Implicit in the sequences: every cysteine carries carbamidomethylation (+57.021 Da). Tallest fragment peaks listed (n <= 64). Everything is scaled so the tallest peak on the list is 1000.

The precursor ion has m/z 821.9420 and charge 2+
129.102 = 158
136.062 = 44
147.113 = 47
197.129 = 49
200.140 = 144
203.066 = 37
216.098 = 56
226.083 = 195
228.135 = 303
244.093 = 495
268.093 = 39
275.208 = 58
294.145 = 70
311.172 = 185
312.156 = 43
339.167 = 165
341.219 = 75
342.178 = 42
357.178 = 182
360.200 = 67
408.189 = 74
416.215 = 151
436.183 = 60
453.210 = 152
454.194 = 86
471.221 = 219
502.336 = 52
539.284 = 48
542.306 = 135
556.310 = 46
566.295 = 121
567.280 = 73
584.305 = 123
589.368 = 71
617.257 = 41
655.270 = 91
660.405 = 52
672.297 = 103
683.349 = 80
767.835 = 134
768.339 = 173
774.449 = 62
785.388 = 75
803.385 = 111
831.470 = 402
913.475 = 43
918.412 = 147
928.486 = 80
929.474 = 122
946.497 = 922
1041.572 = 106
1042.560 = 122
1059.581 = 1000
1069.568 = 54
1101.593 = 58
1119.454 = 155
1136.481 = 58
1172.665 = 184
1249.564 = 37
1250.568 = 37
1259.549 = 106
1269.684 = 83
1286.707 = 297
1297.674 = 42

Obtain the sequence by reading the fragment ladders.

The precursor at m/z 821.9420 with charge 2+ has a neutral mass of 1641.869 Da.

y ions, from the C-terminus, starting at water plus a proton (19.018):
y1 147.113: +128.095 = K
y2 275.208: +128.095 = K
y4 502.336: +227.128 = a gap that could be A + R, or L/I + N, or Q + V
y5 589.368: +87.032 = S
y6 660.405: +71.037 = A
y7 774.449: +114.044 = N
y8 831.470: +57.021 = G
y9 946.497: +115.027 = possibly D
y10 1059.581: +113.084 = L/I
y11 1172.665: +113.084 = L/I
y12 1286.707: +114.042 = N
From the final y ion to the whole peptide (MH+): 356.17 = a stretch that the mass alone does not identify

The b ladder begins at 1.007 (a proton) and is read from the N-terminus:
b2 244.093: +243.086 = a gap that could be D + Q, or E + N, or G + W
b3 357.178: +113.085 = L/I
b4 471.221: +114.043 = N
b5 584.305: +113.084 = L/I

The steps fix <gap 243.086>LNLL<gap 115.027>GNAS<gap 227.128>KK, where a mass stands for residues that they leave open. L stands for leucine or isoleucine, which have the same mass.

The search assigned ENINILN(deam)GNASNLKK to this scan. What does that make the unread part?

243.086 = EN (calculated 243.086)
115.027 = N(deam) (calculated 115.027)
227.128 = NL (calculated 227.127)
Whole peptide: calculated 1641.869 Da, measured 1641.869.

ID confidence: near certain
Peak assignments: {"y(1)-H2O": 129.102, "y(1)": 147.113, "int(NI-CO)": 200.140, "a(2)": 216.098, "b(2)-H2O": 226.083, "int(NI)": 228.135, "b(2)": 244.093, "y(2)": 275.208, "b(3)-H2O": 339.167, "int(INI)": 341.219, "int(NIN)": 342.178, "b(3)": 357.178, "b(4)-H2O": 453.210, "b(4)-NH3": 454.194, "b(4)": 471.221, "y(4)": 502.336, "a(5)": 556.310, "b(5)-H2O": 566.295, "b(5)-NH3": 567.280, "b(5)": 584.305, "y(5)": 589.368, "y(6)": 660.405, "y(7)": 774.449, "y(8)": 831.470, "y(9)-H2O": 928.486, "y(9)-NH3": 929.474, "y(9)": 946.497, "y(10)-H2O": 1041.572, "y(10)-NH3": 1042.560, "y(10)": 1059.581, "y(11)": 1172.665, "y(12)-NH3": 1269.684, "y(12)": 1286.707}